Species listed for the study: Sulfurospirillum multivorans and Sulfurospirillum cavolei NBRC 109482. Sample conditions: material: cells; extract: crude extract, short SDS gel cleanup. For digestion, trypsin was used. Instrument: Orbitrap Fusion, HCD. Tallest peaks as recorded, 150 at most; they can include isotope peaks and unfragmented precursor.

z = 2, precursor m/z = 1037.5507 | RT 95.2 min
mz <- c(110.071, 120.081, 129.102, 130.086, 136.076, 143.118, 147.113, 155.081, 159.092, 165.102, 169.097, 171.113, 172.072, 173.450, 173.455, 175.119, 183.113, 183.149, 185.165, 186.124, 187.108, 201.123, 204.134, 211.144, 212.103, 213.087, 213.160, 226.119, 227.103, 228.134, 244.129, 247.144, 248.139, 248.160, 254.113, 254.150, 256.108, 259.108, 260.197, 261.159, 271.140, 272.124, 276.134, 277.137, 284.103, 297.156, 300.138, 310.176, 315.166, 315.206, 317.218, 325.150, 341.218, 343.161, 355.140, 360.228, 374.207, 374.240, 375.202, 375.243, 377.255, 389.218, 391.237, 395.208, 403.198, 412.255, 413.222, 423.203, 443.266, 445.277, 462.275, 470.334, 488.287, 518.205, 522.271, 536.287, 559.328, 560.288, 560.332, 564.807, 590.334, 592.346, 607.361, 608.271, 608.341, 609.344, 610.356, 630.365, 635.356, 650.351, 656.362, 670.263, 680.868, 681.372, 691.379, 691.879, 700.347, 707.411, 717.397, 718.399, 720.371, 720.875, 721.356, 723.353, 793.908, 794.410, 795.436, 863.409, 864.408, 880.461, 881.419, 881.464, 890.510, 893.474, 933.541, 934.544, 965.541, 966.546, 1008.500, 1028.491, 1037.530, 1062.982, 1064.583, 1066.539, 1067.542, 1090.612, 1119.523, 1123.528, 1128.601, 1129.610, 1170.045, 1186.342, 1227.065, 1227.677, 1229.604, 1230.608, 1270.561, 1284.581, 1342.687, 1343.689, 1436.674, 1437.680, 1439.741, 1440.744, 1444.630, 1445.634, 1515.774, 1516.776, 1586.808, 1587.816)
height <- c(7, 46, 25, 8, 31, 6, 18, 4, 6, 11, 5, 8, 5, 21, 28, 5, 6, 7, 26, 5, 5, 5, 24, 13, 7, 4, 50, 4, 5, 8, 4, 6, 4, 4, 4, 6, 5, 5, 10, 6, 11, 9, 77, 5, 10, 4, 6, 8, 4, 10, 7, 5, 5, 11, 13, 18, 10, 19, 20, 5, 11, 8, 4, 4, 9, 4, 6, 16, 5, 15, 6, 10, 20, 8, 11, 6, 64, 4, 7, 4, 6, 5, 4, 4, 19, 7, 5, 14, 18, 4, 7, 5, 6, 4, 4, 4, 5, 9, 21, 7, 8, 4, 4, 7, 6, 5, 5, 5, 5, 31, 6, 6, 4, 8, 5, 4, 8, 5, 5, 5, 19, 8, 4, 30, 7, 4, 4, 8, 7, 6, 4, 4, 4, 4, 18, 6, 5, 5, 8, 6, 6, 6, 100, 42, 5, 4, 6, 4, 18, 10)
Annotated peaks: 120.081 immonium F, 129.102 y1-18, 130.086 y1-17, 136.076 immonium Y, 147.113 y1, 159.092 immonium W, 169.097 int AP, 183.149 int PL-28, 185.165 a2, 211.144 int PL, 213.160 b2, 247.144 int VF, 248.139 int FQ-28, 260.197 y2, 276.134 int FQ, 277.137 int FQ isotope, 300.138 int PAM, 360.228 b3, 374.207 y3-17, 375.202 int VFQ, 391.237 y3, 413.222 int PAML, 423.203 int FQF, 462.275 y4, 488.287 b4, 522.271 int VFQF, 559.328 y5, 560.288 int PLYW, 560.332 y5 isotope, 607.361 a5, 630.365 y6, 635.356 b5, 717.397 y7, 718.399 y7 isotope, 720.371 y12^2+, 720.875 y12^2+ isotope, 723.353 int PLYWY, 793.908 y13^2+, 794.410 y13^2+ isotope, 880.461 y8, 881.464 y8 isotope, 1066.539 y9, 1067.542 y9 isotope, 1229.604 y10, 1230.608 y10 isotope, 1342.687 y11, 1343.689 y11 isotope, 1439.741 y12, 1440.744 y12 isotope, 1515.774 b12, 1516.776 b12 isotope, 1586.808 y13, 1587.816 y13 isotope
Peptide candidates:
  IVFQFPLYWYSAPAMLK	near certain, 99%
Elemental formula: C105H148N20O22S | Theoretical neutral mass: 2073.0798 Da | Share of listed intensity explained: 57% | Bond coverage: 15 of 16 | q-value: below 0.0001 | Protein match: NAD(P)H oxidoreductase YrkL-like (SMUL_2606, A0AA86AQ60) | Position in protein: 62-78 | Organism: Sulfurospirillum multivorans | Measured neutral mass: 2073.087 Da | Order not fixed by the main ion series: I1-V2